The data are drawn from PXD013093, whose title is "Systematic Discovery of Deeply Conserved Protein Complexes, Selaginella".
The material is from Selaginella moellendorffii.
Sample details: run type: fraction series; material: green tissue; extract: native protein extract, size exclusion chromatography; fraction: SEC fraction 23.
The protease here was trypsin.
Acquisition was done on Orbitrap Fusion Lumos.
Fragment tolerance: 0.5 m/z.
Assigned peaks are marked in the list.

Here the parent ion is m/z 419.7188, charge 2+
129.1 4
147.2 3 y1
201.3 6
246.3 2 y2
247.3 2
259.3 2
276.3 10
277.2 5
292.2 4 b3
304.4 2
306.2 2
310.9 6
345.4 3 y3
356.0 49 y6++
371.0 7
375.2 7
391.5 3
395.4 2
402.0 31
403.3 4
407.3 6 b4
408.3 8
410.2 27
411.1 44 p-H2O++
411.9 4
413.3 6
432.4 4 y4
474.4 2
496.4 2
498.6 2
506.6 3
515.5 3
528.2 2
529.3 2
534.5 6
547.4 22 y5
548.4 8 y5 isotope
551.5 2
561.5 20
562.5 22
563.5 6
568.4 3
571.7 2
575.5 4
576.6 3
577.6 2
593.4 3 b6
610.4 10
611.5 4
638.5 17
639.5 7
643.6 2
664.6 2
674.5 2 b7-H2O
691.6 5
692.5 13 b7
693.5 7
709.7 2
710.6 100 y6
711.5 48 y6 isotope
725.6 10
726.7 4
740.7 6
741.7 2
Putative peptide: GAYDSVVK
Match probability: 99%
Alternatives: none in contention
Precursor mass error: -0.2 ppm; Share of listed intensity explained: 51%; Cleavages seen: 6 of 7; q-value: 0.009; Precursor neutral mass: 837.423 Da; Residues the ladder does not order: G1-A2